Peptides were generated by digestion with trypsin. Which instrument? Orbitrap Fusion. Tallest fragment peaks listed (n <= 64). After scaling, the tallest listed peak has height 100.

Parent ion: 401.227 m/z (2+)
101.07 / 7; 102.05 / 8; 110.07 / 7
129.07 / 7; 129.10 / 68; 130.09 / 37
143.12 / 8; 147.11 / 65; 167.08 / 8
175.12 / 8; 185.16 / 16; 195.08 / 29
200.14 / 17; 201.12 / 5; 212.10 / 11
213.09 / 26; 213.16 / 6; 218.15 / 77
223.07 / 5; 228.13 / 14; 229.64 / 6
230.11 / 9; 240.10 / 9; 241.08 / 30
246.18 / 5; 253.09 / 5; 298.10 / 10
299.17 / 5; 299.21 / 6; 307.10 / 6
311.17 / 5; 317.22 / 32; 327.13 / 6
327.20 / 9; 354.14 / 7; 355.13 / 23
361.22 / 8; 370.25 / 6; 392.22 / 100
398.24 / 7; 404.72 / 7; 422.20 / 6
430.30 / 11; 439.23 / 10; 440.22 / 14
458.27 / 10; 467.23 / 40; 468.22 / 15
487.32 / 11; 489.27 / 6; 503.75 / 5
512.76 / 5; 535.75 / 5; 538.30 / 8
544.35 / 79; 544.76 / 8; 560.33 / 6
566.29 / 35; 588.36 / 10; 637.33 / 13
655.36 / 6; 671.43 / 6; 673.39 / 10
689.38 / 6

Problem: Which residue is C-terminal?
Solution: Residue: lysine (K).

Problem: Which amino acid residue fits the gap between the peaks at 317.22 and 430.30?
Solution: A difference of 113.08 is observed; it matches leucine or isoleucine (L/I), residue mass 113.08.

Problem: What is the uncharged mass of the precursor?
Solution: It is 800.439 Da, since (m/z − 1.00728) × 2 gives that value.

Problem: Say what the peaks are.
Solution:
mz,ion
147.11,y(1)+ +K
218.15,y(2)+ +A
317.22,y(3)+ +V
430.30,y(4)+ +L
487.32,y(5)+ +G
544.35,y(6)+ +G
673.39,y(7)+ +E
129.10,y(1)-H2O+
130.09,y(1)-NH3+
200.14,y(2)-H2O+
201.12,y(2)-NH3+
299.21,y(3)-H2O+
240.10,b(2)-H2O+
241.08,b(2)-NH3+
298.10,b(3)-NH3+
354.14,b(4)-H2O+
355.13,b(4)-NH3+
467.23,b(5)-H2O+
566.29,b(6)-H2O+
637.33,b(7)-H2O+
101.07,a(1)+
230.11,a(2)+
392.22,precursor-H2O++
185.16,LV-CO internal
213.16,LV internal
228.13,GGL internal
327.20,GGLV internal
102.05,Imm-E

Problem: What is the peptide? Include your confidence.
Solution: QEGGLVAK (prob. 99%)